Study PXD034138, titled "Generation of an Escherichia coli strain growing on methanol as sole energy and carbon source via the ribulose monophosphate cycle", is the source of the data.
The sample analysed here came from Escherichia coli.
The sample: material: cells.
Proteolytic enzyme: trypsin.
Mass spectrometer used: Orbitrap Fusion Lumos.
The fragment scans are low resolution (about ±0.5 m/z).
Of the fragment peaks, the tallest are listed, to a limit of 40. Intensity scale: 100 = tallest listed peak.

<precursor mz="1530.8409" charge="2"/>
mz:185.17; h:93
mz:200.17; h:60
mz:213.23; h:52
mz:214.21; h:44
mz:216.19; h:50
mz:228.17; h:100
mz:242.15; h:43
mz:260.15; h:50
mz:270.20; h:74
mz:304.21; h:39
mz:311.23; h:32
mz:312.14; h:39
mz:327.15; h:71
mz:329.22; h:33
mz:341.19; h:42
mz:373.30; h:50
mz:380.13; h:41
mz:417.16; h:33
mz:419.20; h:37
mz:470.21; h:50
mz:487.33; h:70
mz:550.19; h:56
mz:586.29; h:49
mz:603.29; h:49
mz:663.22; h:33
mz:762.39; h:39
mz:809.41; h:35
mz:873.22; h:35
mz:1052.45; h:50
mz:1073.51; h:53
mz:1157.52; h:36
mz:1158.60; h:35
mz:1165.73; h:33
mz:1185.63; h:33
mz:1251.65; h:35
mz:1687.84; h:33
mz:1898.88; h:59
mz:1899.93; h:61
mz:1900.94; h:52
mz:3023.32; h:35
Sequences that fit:
1. VIGYTDLPGRLPTQSSQLYGTNLVNLLK (prob. 0.90)
Modifications: none
Formula: C138H226N36O42
Precursor error: +0.6 ppm
Bonds covered: 9 of 27
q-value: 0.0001
Protein: NAD(P) transhydrogenase subunit alpha (pntA, P07001)
Protein's organism: Escherichia coli
Fragment annotation:
y2 260.15
y3 373.30
y4 487.33
y5 586.29
y19++ 1073.51
b2 213.23
b3 270.20
b7 762.39
b11 1185.63
a2 185.17
a3 242.15